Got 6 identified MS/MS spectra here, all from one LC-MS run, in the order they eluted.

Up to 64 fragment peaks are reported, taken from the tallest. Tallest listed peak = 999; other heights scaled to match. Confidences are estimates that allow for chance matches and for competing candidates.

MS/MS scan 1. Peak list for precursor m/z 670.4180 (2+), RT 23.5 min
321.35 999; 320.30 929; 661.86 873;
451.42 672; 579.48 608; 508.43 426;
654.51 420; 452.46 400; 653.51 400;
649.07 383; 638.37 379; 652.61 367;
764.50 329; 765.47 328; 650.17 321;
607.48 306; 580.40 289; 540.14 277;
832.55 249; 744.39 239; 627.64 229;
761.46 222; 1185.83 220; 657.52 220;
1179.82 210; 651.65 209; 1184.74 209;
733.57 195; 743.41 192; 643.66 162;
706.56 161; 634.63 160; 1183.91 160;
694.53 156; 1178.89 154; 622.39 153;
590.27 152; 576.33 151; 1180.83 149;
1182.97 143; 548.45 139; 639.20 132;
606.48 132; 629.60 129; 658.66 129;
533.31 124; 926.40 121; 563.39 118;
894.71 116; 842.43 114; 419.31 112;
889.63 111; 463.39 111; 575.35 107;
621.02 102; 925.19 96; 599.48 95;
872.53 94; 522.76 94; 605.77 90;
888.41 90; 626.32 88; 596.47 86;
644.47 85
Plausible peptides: {"[TMTpro]-NNTVVGK[TMTpro]": "99%"}
Peak assignments:
419.31 → b1
451.42 → y1
508.43 → y2
533.31 → b2
606.48 → a3
607.48 → y3
634.63 → b3
661.86 → precursor-H2O++
706.56 → y4
733.57 → b4
832.55 → b5
872.53 → b6-NH3
889.63 → b6

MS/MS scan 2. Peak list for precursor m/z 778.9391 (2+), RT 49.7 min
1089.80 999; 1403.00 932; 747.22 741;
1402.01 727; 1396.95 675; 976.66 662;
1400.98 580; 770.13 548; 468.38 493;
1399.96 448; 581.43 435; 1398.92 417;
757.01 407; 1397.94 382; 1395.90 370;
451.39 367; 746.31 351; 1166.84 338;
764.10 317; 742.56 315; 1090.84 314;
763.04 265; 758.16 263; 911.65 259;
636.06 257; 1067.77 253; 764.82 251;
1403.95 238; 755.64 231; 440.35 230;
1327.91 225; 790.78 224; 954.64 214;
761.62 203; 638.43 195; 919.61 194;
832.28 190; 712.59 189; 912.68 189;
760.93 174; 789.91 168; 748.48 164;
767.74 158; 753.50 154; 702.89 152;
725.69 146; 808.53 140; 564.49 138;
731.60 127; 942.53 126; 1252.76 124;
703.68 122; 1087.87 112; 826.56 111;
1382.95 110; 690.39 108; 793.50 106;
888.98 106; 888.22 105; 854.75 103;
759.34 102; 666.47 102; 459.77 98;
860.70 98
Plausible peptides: {"[TMTpro]-YLGSTQLVSER": "99%"}
Peak assignments:
440.35 → a1
468.38 → b1
581.43 → b2
638.43 → b3
731.60 → y6
770.13 → precursor-H2O++
808.53 → b5-H2O
826.56 → b5
919.61 → y8
954.64 → b6
976.66 → y9
1067.77 → b7
1089.80 → y10
1090.84 → y10 M+1
1166.84 → b8
1382.95 → b10

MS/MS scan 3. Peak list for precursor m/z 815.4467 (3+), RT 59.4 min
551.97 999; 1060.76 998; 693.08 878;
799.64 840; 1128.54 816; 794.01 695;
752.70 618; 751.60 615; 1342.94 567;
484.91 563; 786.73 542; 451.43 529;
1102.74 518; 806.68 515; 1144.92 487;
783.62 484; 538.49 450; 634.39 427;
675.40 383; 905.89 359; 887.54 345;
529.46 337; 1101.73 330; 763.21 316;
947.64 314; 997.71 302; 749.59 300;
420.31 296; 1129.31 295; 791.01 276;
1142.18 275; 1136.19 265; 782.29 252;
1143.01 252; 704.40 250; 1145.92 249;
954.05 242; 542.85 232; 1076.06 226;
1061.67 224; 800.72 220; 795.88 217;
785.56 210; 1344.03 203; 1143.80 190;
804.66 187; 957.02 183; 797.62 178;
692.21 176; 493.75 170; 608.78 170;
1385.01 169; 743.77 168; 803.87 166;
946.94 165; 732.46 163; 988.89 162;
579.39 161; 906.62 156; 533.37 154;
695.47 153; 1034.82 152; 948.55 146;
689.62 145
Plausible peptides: {"[TMTpro]-DITPSELPANPGC[Carbamidomethyl]LHSK[TMTpro]": "99%"}
Peak assignments:
420.31 → b1
451.43 → y1
533.37 → b2
538.49 → y2
551.97 → y7++
579.39 → b8++
634.39 → b3
675.40 → y3
693.08 → y10++
905.89 → y14++
947.64 → b6
948.55 → b6 M+1
954.05 → b15++
997.71 → b16++
1060.76 → b7
1061.67 → b7 M+1
1102.74 → y7
1342.94 → b10
1344.03 → b10 M+1

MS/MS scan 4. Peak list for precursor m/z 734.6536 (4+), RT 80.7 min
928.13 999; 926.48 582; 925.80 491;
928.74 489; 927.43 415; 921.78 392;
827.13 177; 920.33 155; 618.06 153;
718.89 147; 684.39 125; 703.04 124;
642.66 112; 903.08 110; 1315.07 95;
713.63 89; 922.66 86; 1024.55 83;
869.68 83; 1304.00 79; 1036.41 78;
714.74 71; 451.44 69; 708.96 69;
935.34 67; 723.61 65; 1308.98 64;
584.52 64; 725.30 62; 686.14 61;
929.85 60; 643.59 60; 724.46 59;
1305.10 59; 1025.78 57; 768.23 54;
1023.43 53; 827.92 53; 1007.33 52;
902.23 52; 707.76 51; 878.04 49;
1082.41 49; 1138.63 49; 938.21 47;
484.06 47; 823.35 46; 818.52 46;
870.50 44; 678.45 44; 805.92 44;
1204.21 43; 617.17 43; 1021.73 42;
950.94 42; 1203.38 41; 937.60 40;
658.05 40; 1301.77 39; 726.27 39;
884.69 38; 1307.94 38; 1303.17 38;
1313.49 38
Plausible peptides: {"[TMTpro]-SQTDK[TMTpro]DYYQLQAILEAERR": "98%"}
Peak assignments:
642.66 → b6++
827.13 → y13++
869.68 → b9++
884.69 → y14++
926.48 → b10++
1138.63 → b14++
1203.38 → b15++
1303.17 → b17++

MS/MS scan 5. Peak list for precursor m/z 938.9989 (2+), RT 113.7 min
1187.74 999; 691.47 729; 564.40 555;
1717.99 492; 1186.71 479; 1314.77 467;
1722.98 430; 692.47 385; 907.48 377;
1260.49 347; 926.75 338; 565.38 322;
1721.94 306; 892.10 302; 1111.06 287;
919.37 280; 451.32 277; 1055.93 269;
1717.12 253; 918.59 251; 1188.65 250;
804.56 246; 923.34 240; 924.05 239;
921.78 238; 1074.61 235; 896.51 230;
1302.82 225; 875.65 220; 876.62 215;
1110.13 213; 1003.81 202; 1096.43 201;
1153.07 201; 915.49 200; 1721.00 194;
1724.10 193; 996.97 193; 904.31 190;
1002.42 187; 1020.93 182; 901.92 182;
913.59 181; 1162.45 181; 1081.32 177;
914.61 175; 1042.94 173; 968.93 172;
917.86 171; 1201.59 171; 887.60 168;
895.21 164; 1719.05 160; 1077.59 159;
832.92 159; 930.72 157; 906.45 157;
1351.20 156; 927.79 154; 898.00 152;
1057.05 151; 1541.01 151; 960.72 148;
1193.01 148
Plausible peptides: {"[TMTpro]-GTIDLAYC[Carbamidomethyl]DILYR": "90%"}
Peak assignments:
451.32 → y3
564.40 → y4
691.47 → b4
692.47 → b4 M+1
804.56 → b5
875.65 → b6
1002.42 → y7
1186.71 → y9

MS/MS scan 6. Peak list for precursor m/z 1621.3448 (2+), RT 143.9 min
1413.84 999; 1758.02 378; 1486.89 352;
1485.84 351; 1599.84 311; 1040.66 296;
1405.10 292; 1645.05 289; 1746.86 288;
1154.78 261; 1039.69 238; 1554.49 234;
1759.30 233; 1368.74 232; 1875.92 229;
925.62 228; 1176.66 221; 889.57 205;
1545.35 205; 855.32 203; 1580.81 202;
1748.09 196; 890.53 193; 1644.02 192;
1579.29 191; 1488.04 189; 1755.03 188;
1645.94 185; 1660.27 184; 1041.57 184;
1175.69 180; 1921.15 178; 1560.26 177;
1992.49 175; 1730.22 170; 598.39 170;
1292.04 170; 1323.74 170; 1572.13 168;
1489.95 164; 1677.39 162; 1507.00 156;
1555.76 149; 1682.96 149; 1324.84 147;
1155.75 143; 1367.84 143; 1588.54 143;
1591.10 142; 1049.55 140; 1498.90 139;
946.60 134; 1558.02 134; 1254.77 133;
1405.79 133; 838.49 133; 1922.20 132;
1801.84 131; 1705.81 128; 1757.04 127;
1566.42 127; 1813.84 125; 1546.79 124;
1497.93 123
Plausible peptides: {"[TMTpro]-LPSTGEGTQFYLFENVDNAQQFK[TMTpro]": "90%"}
Peak assignments:
598.39 → y2
889.57 → b6
925.62 → y5
946.60 → b7
1039.69 → y6
1154.78 → y7
1155.75 → y7 M+1
1175.69 → b9
1367.84 → y9
1485.84 → b11
1486.89 → b11 M+1
1644.02 → y11
1757.04 → y12

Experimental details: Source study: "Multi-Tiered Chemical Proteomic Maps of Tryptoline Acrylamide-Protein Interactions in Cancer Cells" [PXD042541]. The sample comes from Homo sapiens. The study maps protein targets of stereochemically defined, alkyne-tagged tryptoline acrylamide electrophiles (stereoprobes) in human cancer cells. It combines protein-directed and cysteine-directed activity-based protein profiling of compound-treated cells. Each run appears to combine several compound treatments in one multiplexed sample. Sample details: strain: Ramos; material: cells. The peptides come from proteins digested with trypsin. Which fragmentation method? CID. Low-resolution MS/MS; allow 0.5 m/z on fragment masses.